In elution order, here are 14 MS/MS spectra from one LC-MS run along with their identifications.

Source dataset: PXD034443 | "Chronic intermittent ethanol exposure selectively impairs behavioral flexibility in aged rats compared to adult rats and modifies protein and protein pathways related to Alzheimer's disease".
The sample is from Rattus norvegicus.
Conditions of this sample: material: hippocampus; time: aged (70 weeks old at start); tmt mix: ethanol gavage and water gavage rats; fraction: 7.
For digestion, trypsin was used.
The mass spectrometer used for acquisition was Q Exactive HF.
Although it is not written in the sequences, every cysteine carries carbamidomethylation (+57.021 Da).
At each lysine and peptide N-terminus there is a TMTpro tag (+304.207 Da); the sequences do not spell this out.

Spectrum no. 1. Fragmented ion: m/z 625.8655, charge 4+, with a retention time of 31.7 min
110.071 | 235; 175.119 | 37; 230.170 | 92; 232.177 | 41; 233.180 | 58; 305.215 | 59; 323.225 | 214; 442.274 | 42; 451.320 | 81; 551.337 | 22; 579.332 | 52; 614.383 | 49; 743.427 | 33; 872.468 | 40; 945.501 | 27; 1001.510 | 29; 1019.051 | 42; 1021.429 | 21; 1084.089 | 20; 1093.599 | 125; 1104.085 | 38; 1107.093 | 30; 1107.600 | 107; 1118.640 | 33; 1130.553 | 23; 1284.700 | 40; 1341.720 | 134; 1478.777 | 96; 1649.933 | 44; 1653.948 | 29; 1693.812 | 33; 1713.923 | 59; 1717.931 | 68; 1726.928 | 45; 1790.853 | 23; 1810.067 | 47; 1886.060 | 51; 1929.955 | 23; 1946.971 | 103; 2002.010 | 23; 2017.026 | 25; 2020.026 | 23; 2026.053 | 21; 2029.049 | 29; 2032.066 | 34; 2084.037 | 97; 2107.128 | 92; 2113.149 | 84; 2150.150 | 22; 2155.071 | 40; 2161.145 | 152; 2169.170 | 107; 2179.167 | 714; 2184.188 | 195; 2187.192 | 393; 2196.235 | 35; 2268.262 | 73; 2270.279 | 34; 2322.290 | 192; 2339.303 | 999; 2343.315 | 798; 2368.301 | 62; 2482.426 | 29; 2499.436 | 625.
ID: KNSKEEEEYK, probability 90%
Calculated monoisotopic mass: 2499.4327 Da | Residues the ladder does not order: K1-K4
Interpreted peaks: 451.32 (y1), 305.22 (whole tag), 614.38 (y2), 872.47 (y4), 743.43 (y3), 1001.51 (y5), 1130.55 (y6)

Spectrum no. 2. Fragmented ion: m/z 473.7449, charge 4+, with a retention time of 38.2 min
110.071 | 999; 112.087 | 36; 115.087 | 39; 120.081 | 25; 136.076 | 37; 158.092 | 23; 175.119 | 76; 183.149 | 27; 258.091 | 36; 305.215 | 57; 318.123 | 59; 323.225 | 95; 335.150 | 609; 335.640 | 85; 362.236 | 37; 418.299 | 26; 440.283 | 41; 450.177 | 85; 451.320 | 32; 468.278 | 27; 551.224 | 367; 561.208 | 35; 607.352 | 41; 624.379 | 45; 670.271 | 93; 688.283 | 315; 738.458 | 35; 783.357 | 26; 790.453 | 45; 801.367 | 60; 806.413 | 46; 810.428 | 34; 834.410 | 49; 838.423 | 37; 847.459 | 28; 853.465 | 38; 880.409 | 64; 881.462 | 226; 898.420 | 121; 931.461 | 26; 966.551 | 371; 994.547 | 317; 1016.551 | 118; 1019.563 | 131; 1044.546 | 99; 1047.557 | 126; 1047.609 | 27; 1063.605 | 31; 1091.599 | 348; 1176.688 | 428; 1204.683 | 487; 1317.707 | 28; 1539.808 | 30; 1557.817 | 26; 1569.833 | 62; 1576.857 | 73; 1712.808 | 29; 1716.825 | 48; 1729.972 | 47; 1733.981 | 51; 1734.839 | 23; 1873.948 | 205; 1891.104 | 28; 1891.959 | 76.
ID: YRPCLPLHTDCR, probability 99%
Calculated monoisotopic mass: 1890.9517 Da | Residues the ladder does not order: P3-C4
Interpreted peaks: 110.07 (H immonium), 335.15 (y2), 1204.68 (b7), 1176.69 (a7), 966.55 (a5), 551.22 (y4), 1091.60 (b6), 994.55 (b5), 688.28 (y5), 881.46 (b4), 898.42 (y7), 670.27 (y5-H2O), 450.18 (y3), 335.64 (y5-H2O++), 1891.96 (prec), 175.12 (y1), 880.41 (y7-H2O), 801.37 (y6), 318.12 (y2-NH3), 305.22 (whole tag), 624.38 (b2), 607.35 (b2-NH3), 440.28 (a1), 853.47 (a4), 136.08 (Y immonium), 258.09 (int PC), 112.09 (R-NH3 immonium), 1063.61 (a6), 1539.81 (b10-H2O), 468.28 (b1), 783.36 (y6-H2O), 1557.82 (b10), 158.09 (y1-NH3)

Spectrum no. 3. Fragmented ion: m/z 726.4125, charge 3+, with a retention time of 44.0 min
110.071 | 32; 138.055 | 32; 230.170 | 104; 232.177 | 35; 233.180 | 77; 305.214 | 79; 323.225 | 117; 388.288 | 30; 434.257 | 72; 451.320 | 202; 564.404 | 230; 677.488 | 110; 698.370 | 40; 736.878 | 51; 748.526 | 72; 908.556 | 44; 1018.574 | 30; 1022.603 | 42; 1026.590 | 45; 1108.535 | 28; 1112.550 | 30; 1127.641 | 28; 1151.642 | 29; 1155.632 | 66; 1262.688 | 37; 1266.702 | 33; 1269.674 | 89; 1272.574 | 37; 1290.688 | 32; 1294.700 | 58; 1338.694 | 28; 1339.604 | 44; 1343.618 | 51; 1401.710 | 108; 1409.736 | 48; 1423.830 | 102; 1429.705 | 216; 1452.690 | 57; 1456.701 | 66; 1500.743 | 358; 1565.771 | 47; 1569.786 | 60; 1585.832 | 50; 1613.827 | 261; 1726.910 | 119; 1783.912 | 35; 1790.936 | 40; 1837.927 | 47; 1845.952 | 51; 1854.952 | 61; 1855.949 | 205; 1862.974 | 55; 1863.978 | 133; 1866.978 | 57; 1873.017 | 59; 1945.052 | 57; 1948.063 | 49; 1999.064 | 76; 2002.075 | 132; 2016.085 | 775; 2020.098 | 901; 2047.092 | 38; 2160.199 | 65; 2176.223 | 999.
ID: CKEENCAILK, probability 99%
Calculated monoisotopic mass: 2176.2166 Da | Residues the ladder does not order: C1-E3
Interpreted peaks: 1500.74 (b7), 1613.83 (b8), 564.40 (y2), 1429.71 (b6), 451.32 (y1), 1726.91 (b9), 677.49 (y3), 1401.71 (a6), 1269.67 (b5), 305.21 (whole tag), 748.53 (y4), 1155.63 (b4), 1585.83 (a8), 1026.59 (b3), 908.56 (y5), 1022.60 (y6), 1151.64 (y7), 1127.64 (a4)

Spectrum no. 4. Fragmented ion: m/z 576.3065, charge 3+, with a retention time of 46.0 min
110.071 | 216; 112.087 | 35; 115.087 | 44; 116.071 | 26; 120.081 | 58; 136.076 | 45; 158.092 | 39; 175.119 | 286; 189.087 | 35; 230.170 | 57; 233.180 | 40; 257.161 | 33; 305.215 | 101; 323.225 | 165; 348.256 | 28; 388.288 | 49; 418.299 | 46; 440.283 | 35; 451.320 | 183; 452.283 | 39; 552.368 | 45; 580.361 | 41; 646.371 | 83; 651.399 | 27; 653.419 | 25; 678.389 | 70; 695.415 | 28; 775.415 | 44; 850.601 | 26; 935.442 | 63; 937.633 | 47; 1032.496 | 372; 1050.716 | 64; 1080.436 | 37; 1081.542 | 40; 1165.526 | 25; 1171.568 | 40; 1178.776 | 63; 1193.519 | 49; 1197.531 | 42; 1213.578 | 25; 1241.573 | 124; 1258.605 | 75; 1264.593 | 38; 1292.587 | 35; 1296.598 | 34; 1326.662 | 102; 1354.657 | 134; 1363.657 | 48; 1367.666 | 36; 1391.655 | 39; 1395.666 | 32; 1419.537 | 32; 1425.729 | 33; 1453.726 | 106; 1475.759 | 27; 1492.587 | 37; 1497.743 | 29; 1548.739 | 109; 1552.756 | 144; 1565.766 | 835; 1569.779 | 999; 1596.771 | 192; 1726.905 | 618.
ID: FSRPCECLVVR, probability 99%
Calculated monoisotopic mass: 1725.8979 Da | Residues the ladder does not order: S2-R3
Interpreted peaks: 1726.91 (prec), 1032.50 (y8), 175.12 (y1), 1354.66 (b8), 1241.57 (b7), 1453.73 (b9), 1326.66 (a8), 305.22 (whole tag), 646.37 (y5), 1258.61 (y10-NH3), 678.39 (b3-NH3), 935.44 (y7), 120.08 (F immonium), 775.42 (y6), 1171.57 (y9-NH3), 1081.54 (b6), 158.09 (y1-NH3), 452.28 (b1), 112.09 (R-NH3 immonium), 1425.73 (a9), 257.16 (y2-NH3), 695.42 (b3), 1213.58 (a7)

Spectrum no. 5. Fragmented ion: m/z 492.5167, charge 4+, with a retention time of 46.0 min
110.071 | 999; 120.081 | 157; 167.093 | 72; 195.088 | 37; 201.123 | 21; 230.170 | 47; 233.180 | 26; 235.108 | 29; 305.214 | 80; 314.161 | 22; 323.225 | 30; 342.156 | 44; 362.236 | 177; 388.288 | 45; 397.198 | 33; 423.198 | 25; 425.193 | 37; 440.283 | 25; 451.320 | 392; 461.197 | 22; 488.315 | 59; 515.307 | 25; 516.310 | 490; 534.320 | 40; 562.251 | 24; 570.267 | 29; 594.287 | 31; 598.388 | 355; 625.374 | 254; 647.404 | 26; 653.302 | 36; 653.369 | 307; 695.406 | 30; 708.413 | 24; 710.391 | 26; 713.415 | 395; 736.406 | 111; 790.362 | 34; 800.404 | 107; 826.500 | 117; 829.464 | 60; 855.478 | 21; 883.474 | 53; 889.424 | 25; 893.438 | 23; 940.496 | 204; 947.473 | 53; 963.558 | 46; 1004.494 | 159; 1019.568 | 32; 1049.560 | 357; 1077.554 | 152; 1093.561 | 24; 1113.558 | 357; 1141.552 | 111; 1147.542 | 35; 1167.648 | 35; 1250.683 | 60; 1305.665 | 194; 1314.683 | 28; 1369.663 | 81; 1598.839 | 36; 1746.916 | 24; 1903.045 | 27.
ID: GPGHM(ox)FGHLDFK, probability 99%
Calculated monoisotopic mass: 1966.0380 Da | Residues the ladder does not order: P2-G3
Interpreted peaks: 110.07 (H immonium), 516.31 (b3), 713.42 (y3), 451.32 (y1), 1113.56 (a8), 598.39 (y2), 653.37 (b4), 625.37 (a4), 940.50 (b7-CH4SO), 1305.67 (b10-CH4SO), 362.24 (b1), 1004.49 (b7), 120.08 (F immonium), 1077.55 (b8-CH4SO), 826.50 (y4), 736.41 (b5-CH4SO), 1141.55 (b8), 800.40 (b5), 1369.66 (b10), 305.21 (whole tag), 167.09 (int GH-CO), 1250.68 (y8-CH4SO), 488.32 (a3), 883.47 (b6-CH4SO), 947.47 (b6), 963.56 (y5), 342.16 (int FGH), 195.09 (int GH), 1167.65 (y7), 695.41 (y3-H2O), 1314.68 (y8), 423.20 (int GHLD)

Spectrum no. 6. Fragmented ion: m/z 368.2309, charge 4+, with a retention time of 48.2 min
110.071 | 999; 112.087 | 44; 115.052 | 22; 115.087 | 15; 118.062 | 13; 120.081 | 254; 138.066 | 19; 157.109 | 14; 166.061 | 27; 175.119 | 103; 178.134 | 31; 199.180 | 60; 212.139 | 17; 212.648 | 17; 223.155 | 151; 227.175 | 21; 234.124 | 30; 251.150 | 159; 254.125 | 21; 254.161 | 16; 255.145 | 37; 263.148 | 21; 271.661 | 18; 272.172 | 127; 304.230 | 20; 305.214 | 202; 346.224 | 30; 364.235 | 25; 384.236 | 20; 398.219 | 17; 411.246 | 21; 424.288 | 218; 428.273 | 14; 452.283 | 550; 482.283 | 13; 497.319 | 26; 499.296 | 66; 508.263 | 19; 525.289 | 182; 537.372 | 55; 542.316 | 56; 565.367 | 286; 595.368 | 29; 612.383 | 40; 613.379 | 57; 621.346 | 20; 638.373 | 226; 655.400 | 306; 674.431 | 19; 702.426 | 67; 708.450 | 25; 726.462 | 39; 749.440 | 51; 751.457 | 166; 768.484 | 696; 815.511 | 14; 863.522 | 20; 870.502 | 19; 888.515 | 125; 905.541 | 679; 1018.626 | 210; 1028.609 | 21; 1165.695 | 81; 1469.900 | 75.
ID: FLHLLNRPR, probability 99%
Calculated monoisotopic mass: 1468.8951 Da | Residues the ladder does not order: none
Interpreted peaks: 110.07 (H immonium), 768.48 (y6), 905.54 (y7), 452.28 (b1), 655.40 (y5), 565.37 (b2), 120.08 (F immonium), 638.37 (y5-NH3), 424.29 (a1), 1018.63 (y8), 305.21 (whole tag), 525.29 (y4-NH3), 751.46 (y6-NH3), 251.15 (int LH), 223.16 (int LH-CO), 272.17 (y2), 888.52 (y7-NH3), 175.12 (y1), 1469.90 (prec), 702.43 (b3), 199.18 (int LL-CO), 542.32 (y4), 537.37 (a2), 112.09 (R-NH3 immonium), 255.15 (y2-NH3), 497.32 (int LLNR), 364.24 (int LHL), 263.15 (y4-NH3++), 227.18 (int LL), 411.25 (y3-NH3), 384.24 (int LNR), 674.43 (a3), 271.66 (y4++), 254.16 (y2-H2O), 815.51 (b4), 157.11 (y1-H2O), 428.27 (y3)

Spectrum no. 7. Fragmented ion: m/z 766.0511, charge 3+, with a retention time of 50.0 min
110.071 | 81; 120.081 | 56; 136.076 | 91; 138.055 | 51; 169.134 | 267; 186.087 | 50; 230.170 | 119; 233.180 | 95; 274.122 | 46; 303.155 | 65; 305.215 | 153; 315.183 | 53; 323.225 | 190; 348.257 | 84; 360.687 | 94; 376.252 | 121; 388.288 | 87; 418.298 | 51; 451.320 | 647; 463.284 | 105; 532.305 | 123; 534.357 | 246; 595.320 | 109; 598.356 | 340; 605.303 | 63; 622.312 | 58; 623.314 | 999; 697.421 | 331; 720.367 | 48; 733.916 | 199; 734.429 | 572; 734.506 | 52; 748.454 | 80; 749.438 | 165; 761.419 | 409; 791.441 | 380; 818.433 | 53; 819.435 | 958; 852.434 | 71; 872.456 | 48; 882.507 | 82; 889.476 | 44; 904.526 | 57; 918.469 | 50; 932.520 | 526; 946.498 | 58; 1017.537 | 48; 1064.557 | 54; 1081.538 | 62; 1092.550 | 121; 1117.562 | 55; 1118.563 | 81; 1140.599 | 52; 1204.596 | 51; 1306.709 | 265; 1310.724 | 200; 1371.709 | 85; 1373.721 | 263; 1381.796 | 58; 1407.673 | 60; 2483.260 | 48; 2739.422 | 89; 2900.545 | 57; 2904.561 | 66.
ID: ASCPVLCSGNGQYM(ox)K, probability 99%
Calculated monoisotopic mass: 2295.1307 Da | Residues the ladder does not order: G9-N10
Interpreted peaks: 623.31 (b3), 819.44 (b5), 451.32 (y1), 932.52 (b6), 761.42 (y3), 791.44 (a5), 598.36 (y2), 697.42 (y3-CH4SO), 534.36 (y2-CH4SO), 305.22 (whole tag), 376.25 (b1), 1092.55 (b7), 595.32 (a3), 463.28 (b2), 136.08 (Y immonium), 348.26 (a1), 882.51 (y5-CH4SO), 605.30 (b3-H2O), 1407.67 (b11), 946.50 (y5), 904.53 (a6), 1117.56 (y7), 1064.56 (a7), 1140.60 (y8-CH4SO), 1204.60 (y8), 186.09 (int GQ), 720.37 (b4), 872.46 (y4-NH3), 274.12 (int LC), 889.48 (y4)

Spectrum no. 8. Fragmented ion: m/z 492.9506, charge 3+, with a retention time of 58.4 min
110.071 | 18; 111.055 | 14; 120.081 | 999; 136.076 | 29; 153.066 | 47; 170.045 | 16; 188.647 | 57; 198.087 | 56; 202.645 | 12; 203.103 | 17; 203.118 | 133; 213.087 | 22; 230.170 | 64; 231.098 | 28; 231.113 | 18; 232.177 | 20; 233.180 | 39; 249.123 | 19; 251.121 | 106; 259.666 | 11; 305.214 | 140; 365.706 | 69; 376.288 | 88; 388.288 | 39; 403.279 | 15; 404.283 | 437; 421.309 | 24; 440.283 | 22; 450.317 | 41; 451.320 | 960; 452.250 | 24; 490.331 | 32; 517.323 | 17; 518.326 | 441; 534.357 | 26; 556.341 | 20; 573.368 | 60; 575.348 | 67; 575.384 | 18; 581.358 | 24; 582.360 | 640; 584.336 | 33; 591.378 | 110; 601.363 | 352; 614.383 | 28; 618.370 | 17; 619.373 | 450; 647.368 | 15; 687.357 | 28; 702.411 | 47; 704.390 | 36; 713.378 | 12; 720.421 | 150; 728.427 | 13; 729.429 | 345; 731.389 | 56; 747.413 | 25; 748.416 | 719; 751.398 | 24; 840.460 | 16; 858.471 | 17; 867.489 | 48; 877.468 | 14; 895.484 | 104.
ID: VNTEFMK, probability 99%
Calculated monoisotopic mass: 1475.8303 Da | Residues the ladder does not order: none
Interpreted peaks: 120.08 (F immonium), 451.32 (y1), 748.42 (b4), 582.36 (y2), 619.37 (b3), 518.33 (b2), 404.28 (b1), 601.36 (b3-H2O), 729.43 (y3), 720.42 (a4), 305.21 (whole tag), 591.38 (a3), 895.48 (b5), 376.29 (a1), 731.39 (b4-NH3), 867.49 (a5), 490.33 (a2), 231.10 (int TE), 213.09 (int TE-H2O), 858.47 (y4), 203.10 (int TE-CO), 840.46 (y4-H2O), 877.47 (b5-H2O)

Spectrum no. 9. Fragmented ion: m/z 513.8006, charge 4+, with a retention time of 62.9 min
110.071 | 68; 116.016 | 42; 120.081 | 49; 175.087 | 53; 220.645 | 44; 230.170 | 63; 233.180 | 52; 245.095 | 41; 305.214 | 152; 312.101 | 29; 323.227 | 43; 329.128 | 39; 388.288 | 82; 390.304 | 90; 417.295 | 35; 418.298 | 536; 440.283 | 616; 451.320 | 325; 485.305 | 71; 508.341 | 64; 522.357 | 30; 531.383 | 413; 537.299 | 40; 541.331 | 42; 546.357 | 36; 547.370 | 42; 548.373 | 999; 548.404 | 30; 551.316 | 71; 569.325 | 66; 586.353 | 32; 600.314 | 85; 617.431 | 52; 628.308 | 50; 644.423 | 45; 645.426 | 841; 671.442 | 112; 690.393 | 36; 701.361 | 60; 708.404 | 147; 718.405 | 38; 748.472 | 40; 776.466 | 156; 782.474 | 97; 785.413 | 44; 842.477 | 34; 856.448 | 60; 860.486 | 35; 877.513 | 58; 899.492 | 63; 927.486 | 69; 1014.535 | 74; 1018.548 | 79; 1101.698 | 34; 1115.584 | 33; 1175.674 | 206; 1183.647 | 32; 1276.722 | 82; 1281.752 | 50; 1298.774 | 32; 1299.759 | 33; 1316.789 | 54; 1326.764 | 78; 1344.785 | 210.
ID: VIQMVPEFAANPK, probability 85%; alternatively other, probability 15%
Calculated monoisotopic mass: 2051.1735 Da | Residues the ladder does not order: V1-Q3, V5-N11
Interpreted peaks: 548.37 (y2), 645.43 (b3), 451.32 (y1), 776.47 (b4), 305.21 (whole tag), 1276.72 (y9), 617.43 (a3), 120.08 (F immonium), 748.47 (a4)

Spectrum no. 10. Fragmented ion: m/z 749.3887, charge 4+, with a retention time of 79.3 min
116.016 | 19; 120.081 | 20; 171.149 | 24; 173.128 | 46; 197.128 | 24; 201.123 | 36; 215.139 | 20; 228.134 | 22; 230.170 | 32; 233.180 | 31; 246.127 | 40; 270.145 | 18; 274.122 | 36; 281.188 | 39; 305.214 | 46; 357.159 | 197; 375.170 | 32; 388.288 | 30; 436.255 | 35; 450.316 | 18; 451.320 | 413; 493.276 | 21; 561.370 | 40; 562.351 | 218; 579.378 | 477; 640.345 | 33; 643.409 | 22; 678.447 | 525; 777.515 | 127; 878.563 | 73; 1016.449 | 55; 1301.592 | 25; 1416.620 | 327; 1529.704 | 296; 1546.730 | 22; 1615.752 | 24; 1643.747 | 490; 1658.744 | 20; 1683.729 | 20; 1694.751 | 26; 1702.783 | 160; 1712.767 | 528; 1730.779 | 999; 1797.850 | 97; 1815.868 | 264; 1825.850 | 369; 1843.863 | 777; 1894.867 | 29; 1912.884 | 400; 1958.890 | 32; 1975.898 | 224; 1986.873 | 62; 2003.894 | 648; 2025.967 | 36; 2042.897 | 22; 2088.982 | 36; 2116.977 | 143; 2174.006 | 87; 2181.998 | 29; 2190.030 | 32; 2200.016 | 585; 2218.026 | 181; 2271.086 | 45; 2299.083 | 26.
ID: MGFCTDREDINSLCLTVVQK, probability 99%
Calculated monoisotopic mass: 2993.5270 Da | Residues the ladder does not order: C4-D6, R7-E8
Interpreted peaks: 1730.78 (b12), 1843.86 (b13), 2003.89 (b14), 2200.02 (b16-H2O), 1712.77 (b12-H2O), 678.45 (y3), 1643.75 (b11), 579.38 (y2), 451.32 (y1), 1825.85 (b13-H2O), 1416.62 (b9), 1529.70 (b10), 1815.87 (a13), 1975.90 (a14), 562.35 (y2-NH3), 357.16 (int CLT-H2O), 2218.03 (b16), 1702.78 (a12), 2116.98 (b15), 777.52 (y4), 878.56 (y5), 1986.87 (b14-NH3), 1016.45 (b6), 305.21 (whole tag), 173.13 (int SL-CO), 246.13 (int LC-CO), 561.37 (y2-H2O), 2088.98 (a15), 274.12 (int LC), 201.12 (int SL), 436.26 (b1), 640.35 (b3), 375.17 (int CLT), 2190.03 (a16), 2299.08 (b17-H2O), 1301.59 (b8), 197.13 (int LT-H2O), 1615.75 (a11), 228.13 (int IN), 493.28 (b2), 215.14 (int LT), 120.08 (F immonium)

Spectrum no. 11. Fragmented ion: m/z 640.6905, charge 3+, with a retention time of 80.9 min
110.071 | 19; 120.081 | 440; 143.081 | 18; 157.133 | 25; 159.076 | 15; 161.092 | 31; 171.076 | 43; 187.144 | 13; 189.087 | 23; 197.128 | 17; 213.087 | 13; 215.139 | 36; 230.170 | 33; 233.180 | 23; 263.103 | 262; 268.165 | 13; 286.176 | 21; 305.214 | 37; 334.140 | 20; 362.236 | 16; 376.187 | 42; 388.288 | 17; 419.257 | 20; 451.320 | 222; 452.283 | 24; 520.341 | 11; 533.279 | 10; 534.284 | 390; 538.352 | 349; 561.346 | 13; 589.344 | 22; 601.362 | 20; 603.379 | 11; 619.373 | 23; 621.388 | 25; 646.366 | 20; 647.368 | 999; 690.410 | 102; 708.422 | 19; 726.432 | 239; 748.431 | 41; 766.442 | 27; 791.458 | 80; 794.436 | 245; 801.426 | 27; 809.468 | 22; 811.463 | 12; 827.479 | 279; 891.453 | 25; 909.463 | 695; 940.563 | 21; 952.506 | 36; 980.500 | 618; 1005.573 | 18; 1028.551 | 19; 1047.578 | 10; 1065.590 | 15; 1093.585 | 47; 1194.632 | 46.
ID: GGDLFDAITSTSK, probability 99%
Calculated monoisotopic mass: 1919.0497 Da | Residues the ladder does not order: S10-T11
Interpreted peaks: 647.37 (b4), 909.46 (b6), 980.50 (b7), 120.08 (F immonium), 534.28 (b3), 538.35 (y2), 827.48 (y5), 263.10 (int FD), 794.44 (b5), 726.43 (y4), 451.32 (y1), 1093.59 (b8), 1194.63 (b9), 171.08 (int TS-H2O), 376.19 (int DLF), 305.21 (whole tag), 952.51 (a7), 215.14 (int IT), 161.09 (int TS-CO), 766.44 (a5), 891.45 (b6-H2O), 621.39 (y3-H2O), 189.09 (int TS), 619.37 (a4), 809.47 (y5-H2O), 940.56 (y6), 286.18 (int AIT), 419.26 (b2), 334.14 (int FDA), 708.42 (y4-H2O), 197.13 (int IT-H2O), 362.24 (b1), 1065.59 (a8), 268.17 (int AIT-H2O), 187.14 (int IT-CO), 520.34 (y2-H2O)

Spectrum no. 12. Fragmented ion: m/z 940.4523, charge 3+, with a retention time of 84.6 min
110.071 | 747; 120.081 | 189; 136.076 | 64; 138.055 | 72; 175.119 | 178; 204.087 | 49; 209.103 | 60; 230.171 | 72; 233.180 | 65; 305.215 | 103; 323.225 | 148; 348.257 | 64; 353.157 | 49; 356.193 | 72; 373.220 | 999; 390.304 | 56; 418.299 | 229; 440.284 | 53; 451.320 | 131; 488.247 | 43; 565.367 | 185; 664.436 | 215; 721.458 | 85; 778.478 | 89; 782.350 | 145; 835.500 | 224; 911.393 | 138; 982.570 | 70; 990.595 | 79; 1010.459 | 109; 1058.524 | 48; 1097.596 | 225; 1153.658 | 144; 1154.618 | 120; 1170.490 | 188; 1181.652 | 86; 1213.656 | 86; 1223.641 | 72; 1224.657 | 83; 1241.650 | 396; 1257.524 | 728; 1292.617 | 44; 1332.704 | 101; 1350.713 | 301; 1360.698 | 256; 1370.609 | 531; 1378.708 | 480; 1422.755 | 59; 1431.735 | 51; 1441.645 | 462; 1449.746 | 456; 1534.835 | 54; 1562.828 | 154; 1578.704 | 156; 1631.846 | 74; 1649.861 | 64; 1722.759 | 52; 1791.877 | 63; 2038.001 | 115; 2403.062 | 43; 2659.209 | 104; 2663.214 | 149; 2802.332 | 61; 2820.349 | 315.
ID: LFVGGGFDGSHAISCVEMYDPTR, probability 99%
Calculated monoisotopic mass: 2818.3379 Da | Residues the ladder does not order: M18-Y19, P21-T22
Interpreted peaks: 373.22 (y3), 110.07 (H immonium), 1257.52 (y10), 1370.61 (y11), 1378.71 (b11), 1441.65 (y12), 1449.75 (b12), 1241.65 (b10), 1350.71 (a11), 1360.70 (b11-H2O), 418.30 (b1), 1097.60 (b8), 835.50 (b6), 664.44 (b3), 120.08 (F immonium), 1170.49 (y9), 565.37 (b2), 175.12 (y1), 1578.70 (y13), 1562.83 (b13), 782.35 (y6), 911.39 (y7), 1154.62 (b9), 2038.00 (b17), 1010.46 (y8), 305.22 (whole tag), 778.48 (b5), 1213.66 (a10), 721.46 (b4), 1631.85 (b14-H2O), 356.19 (y3-NH3), 1223.64 (b10-H2O), 982.57 (b7), 136.08 (Y immonium), 1649.86 (b14), 1791.88 (b15-H2O), 209.10 (int HA), 390.30 (a1), 1534.84 (a13), 1722.76 (y15), 1431.74 (b12-H2O), 353.16 (int GSHA), 488.25 (y4)

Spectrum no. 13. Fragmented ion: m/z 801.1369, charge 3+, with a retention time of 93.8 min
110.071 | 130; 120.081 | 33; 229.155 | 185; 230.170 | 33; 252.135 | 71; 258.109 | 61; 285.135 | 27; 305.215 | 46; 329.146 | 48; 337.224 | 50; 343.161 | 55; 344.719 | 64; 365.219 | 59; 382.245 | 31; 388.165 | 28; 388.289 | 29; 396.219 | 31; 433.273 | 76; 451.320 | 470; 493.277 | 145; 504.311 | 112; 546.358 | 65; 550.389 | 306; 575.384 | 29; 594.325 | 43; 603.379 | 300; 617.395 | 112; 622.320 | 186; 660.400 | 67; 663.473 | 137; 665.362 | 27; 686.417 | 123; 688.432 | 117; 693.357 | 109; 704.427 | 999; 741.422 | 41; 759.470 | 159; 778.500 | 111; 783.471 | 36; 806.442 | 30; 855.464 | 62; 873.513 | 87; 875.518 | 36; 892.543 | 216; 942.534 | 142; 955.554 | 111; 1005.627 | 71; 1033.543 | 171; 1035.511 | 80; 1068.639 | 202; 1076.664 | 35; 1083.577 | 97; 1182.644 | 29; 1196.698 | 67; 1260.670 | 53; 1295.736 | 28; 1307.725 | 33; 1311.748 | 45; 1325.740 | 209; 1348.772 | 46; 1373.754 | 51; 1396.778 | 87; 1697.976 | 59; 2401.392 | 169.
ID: QAVTPPGLQEAINDLVK, probability 99%
Calculated monoisotopic mass: 2400.3874 Da | Residues the ladder does not order: P5-G7
Interpreted peaks: 704.43 (b4), 451.32 (y1), 550.39 (y2), 603.38 (b3), 892.54 (y5), 1325.74 (b10), 1068.64 (b8), 622.32 (int PPGLQE), 2401.39 (prec), 493.28 (int PPGLQ), 663.47 (y3), 686.42 (b4-H2O), 504.31 (b2), 778.50 (y4), 955.55 (b7), 1396.78 (b11), 433.27 (b1), 1005.63 (y6), 252.14 (int PPG), 1196.70 (b9), 258.11 (int QE), 1697.98 (y13), 365.22 (int PPGL), 343.16 (int IND), 329.15 (int QEA), 305.22 (whole tag), 783.47 (b5-H2O), 875.52 (y5-NH3), 1076.66 (y7), 1307.73 (b10-H2O), 575.38 (a3)

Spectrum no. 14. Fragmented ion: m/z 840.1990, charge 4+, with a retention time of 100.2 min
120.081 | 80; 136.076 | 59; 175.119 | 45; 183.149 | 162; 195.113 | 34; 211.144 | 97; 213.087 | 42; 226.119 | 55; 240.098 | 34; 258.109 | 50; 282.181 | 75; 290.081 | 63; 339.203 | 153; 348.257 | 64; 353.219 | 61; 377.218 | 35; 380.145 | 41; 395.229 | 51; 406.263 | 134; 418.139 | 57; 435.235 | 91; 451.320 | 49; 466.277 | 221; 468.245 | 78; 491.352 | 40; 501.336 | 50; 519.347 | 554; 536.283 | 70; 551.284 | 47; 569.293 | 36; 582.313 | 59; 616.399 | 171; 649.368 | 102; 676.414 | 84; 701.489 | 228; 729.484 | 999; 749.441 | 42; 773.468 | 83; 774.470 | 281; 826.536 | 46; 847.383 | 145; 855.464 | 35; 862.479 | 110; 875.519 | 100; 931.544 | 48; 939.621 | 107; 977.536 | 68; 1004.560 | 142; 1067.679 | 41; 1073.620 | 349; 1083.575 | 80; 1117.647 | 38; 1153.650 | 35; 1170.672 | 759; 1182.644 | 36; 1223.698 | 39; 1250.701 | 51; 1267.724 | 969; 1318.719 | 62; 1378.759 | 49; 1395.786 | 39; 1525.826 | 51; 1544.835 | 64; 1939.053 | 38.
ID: TLPIPLQETYDVCEQPPPLNVLTPYR, probability 90%
Calculated monoisotopic mass: 3356.7651 Da | Residues the ladder does not order: E8-L19, N20-V21, P24-Y25
Interpreted peaks: 729.48 (b4), 519.35 (b2), 701.49 (a4), 616.40 (b3), 339.20 (int PLQ), 406.26 (b1), 862.48 (y7), 939.62 (b6), 649.37 (y5), 435.24 (y3), 468.25 (int PLQE), 536.28 (y4), 136.08 (Y immonium), 418.14 (int CEQ), 501.34 (b2-H2O), 826.54 (b5), 175.12 (y1), 1067.68 (b7), 380.15 (int TYD), 491.35 (a2), 569.29 (int PLQET)